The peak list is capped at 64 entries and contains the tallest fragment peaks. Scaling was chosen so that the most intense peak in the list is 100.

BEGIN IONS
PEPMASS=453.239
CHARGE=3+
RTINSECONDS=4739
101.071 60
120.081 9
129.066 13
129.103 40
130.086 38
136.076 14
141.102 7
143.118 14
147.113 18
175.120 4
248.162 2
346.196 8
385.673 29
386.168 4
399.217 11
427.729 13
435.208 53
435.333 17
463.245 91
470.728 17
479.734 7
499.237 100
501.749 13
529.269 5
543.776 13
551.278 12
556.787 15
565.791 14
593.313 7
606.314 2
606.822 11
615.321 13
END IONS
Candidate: GAVGALLVYDITK + a calcium ion in place of two protons (+37.947 Da) (site open) (uncertain)
Measured neutral mass: 1356.695 Da
What each peak is: 147.113 -> y(1)+; 248.162 -> y(2)+; 565.791 -> y(10)++; 615.321 -> y(11)++; 129.066 -> b(2)+; 129.103 -> y(1)-H2O+; 130.086 -> y(1)-NH3+; 556.787 -> y(10)-H2O++; 606.314 -> y(11)-H2O++; 606.822 -> y(11)-NH3++; 101.071 -> a(2)+; 136.076 -> imm Y

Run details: Origin (species): Arabidopsis thaliana. Digest: trypsin. Analysis was carried out on Q Exactive.